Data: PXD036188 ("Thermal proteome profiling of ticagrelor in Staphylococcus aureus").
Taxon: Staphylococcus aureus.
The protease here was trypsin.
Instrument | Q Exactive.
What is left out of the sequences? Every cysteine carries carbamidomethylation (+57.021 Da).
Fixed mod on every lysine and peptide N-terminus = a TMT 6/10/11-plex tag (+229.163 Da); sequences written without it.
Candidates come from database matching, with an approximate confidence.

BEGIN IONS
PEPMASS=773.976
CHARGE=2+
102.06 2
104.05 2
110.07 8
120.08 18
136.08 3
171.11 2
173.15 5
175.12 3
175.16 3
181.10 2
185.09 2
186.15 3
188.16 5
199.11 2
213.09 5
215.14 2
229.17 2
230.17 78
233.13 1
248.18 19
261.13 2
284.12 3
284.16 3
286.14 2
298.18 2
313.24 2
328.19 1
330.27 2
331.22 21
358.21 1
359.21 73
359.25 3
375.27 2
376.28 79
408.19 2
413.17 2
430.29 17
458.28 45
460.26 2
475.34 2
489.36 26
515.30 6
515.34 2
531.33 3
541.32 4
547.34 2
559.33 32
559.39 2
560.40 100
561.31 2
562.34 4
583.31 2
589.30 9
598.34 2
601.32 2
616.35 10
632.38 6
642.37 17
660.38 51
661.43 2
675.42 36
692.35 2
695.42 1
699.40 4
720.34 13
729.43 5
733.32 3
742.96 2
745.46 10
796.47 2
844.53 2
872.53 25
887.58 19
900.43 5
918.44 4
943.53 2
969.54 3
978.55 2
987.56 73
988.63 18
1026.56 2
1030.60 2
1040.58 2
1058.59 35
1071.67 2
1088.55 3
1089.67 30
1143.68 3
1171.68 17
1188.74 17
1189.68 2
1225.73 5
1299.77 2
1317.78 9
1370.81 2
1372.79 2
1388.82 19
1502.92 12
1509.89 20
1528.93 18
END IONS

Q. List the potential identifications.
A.
* EVTTIVDAIK - secure, 99%

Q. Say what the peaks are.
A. {"imm(E)": 102.06, "int TI": 215.14, "intact tag": 230.17, "int VDA": 286.14, "int IVD": 328.19, "a1": 331.22, "b1": 359.21, "y1-NH3": 359.25, "y1": 376.28, "a2": 430.29, "b2": 458.28, "y2": 489.36, "a3": 531.33, "b3-H2O": 541.32, "b3": 559.33, "y3": 560.40, "a4": 632.38, "b4-H2O": 642.37, "b4": 660.38, "y4": 675.42, "a6": 844.53, "b6": 872.53, "y6": 887.58, "b7-H2O": 969.54, "b7": 987.56, "y7": 988.63, "a8": 1030.60, "b8-H2O": 1040.58, "b8": 1058.59, "y8-H2O": 1071.67, "y8": 1089.67, "a9": 1143.68, "b9": 1171.68, "y9": 1188.74}

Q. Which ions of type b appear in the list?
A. b1, b2, b3, b4, b6, b7, b8 and b9.

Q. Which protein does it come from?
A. Aspartate aminotransferase (QU38_06840, A0AA40JN66), residues 208 to 217 (other genes whose proteins hold it: 12).

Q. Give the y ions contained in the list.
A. y1, y2, y3, y4, y6, y7, y8 and y9.

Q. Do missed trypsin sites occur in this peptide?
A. Count: 0.